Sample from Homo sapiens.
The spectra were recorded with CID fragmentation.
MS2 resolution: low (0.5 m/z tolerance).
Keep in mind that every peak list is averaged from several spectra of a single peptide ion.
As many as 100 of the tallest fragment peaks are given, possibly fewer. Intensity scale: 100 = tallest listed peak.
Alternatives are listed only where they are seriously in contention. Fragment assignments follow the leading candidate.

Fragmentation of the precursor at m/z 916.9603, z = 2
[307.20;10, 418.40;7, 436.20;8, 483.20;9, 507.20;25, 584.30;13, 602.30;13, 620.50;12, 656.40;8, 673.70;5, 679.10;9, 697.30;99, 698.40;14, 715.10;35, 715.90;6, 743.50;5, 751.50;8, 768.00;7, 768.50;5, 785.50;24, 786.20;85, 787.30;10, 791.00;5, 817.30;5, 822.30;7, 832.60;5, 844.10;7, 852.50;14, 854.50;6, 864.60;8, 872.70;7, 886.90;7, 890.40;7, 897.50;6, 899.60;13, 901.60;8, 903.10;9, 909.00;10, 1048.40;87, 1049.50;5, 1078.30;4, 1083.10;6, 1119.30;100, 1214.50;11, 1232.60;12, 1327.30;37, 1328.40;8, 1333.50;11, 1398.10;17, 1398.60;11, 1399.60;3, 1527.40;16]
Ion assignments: 307.20: y2; 436.20: y3; 507.20: y4; 620.50: y5; 751.50: y6; 822.30: y7; 1048.40: y9; 1119.30: y10; 1232.60: y11; 1333.50: y12; 852.50: y16²⁺; 785.50: b8; 602.30: y5-H2O; 901.60: y8-H2O; 1214.50: y11-H2O; 715.10: y13-H2O²⁺; 483.20: b5-NH3; 584.30: b6-NH3; 897.50: b9-NH3; 1049.50: y9 13C
Peptide call: (ac)-SLGSLTIAEPAMIAEC(cam)K (confidence 99%)
Chemical formula: C78H133N19O27S2
Theoretical neutral mass: 1831.9060 Da
Share of listed intensity explained: 48%
Bond coverage: 11 of 16
Order not fixed by the main ion series: L2-L5, E9-P10, C16-K17